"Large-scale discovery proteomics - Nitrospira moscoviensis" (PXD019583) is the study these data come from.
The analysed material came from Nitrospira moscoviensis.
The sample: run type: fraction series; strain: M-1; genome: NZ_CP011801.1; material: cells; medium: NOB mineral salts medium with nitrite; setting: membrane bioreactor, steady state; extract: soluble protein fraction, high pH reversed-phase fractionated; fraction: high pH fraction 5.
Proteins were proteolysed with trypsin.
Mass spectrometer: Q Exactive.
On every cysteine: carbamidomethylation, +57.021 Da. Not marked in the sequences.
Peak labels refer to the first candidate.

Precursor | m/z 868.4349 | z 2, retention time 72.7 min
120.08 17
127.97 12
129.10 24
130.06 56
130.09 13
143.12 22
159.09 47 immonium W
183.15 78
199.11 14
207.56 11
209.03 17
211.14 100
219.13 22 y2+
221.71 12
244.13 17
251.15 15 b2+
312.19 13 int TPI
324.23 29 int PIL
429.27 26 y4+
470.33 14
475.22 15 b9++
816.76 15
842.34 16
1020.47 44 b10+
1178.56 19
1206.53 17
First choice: HLSQGPEEAAWTPILS [good]
Mass error: -1.4 ppm; Intensity explained: 31%; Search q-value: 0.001; Source protein: CRISPR-associated protein Cas5/DevS (devS, A0A0K2GAG9); Location: 194-209